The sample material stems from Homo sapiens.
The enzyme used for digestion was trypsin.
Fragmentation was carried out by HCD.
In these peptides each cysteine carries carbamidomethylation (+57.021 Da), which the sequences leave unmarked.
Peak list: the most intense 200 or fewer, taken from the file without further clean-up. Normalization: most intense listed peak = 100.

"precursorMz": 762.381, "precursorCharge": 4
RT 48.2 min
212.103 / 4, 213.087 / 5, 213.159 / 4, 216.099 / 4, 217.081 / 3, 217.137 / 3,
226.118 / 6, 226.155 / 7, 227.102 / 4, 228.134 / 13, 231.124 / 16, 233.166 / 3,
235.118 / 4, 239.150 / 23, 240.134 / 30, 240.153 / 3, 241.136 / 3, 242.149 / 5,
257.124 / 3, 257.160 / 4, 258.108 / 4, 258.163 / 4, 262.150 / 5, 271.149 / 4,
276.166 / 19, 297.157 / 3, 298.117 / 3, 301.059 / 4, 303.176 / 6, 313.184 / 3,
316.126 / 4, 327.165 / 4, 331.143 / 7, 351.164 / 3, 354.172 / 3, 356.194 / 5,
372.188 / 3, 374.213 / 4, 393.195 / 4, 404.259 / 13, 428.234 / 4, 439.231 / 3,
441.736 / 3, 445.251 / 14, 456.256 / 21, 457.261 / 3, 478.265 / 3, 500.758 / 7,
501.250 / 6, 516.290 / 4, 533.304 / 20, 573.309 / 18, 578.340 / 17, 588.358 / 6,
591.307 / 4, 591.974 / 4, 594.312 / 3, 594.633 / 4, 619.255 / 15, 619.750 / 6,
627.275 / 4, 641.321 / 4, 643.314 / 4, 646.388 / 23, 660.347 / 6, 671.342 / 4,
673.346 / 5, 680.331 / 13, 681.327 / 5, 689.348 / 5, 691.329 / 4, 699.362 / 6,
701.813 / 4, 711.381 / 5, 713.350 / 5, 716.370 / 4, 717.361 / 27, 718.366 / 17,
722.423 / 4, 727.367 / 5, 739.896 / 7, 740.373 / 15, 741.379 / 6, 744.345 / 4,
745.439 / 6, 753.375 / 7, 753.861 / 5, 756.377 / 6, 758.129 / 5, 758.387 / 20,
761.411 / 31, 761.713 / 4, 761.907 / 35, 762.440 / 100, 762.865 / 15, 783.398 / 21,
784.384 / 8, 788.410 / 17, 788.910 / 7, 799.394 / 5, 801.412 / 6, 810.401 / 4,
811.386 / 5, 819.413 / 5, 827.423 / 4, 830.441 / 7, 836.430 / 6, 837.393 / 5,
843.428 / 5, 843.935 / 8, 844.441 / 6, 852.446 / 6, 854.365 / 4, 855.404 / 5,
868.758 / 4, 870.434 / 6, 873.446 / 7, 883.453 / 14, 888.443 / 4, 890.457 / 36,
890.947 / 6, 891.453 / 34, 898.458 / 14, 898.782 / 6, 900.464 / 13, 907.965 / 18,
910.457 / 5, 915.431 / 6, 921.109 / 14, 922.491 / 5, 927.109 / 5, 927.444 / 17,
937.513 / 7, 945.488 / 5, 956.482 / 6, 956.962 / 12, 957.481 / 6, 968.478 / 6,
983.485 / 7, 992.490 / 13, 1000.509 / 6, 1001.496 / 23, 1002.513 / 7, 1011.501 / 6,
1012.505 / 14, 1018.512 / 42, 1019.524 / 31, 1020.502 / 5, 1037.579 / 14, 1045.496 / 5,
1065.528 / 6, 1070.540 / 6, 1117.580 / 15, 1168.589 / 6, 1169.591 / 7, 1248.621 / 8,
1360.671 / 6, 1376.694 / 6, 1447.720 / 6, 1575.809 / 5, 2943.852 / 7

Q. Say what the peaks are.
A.
276.166: y2 +TR
404.259: y3 +K
533.304: y4 +E
646.388: y5 +L
890.457: y7 +ED
1018.512: y8 +Q
1117.580: y9 +V
1248.621: y10 +M
1376.694: y11 +Q
1447.720: y12 +A
1575.809: y13 +K
788.410: y13++
852.446: y14++ +Q
673.346: y16+++ +WQ
257.160: b2 +QK
801.412: b7
900.464: b8 +V
1000.509: y8-H2O
1001.496: y8-NH3
500.758: y8-H2O++
501.250: y8-NH3++
680.331: y11-NH3++
843.428: y14-H2O++
843.935: y14-NH3++
907.965: y15-NH3++
1065.528: y17-NH3++
239.150: b2-H2O
240.134: b2-NH3
713.350: b6-NH3
783.398: b7-H2O
784.384: b7-NH3
883.453: b8-NH3
441.736: b8-H2O++
1011.501: b9-H2O
1012.505: b9-NH3
727.367: b12-H2O++
827.423: b14-NH3++
890.947: b15-H2O++
956.482: b16-H2O++
956.962: b16-NH3++
1070.540: b18-NH3++
758.129: prec-NH3++++
217.081: int ES
228.134: int VQ
257.124: int QQ
258.108: int QE
298.117: int EW-H2O
316.126: int EW
331.143: int AQM
456.256: int QQKA
240.153: b2-H2O iso1
241.136: b2-NH3 iso1
457.261: int QQKA iso1
788.910: y13++ iso1
844.441: y14-NH3++ iso1
891.453: y7 iso1
1019.524: y8 iso1

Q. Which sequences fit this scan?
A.
  QKKESEAVEWQQKAQMVQEDLEKTR, probable, 90%

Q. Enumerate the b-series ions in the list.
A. b2, b7 and b8.

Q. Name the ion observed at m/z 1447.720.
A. m/z 1447.720 is due to y12, that is, the last 12 residues (AQMVQEDLEKTR), charge 1+.

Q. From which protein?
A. Moesin (MSN, P26038), residues 436 to 460.

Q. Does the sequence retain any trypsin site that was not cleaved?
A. After K2, K3, K13 and K23; 4 in total.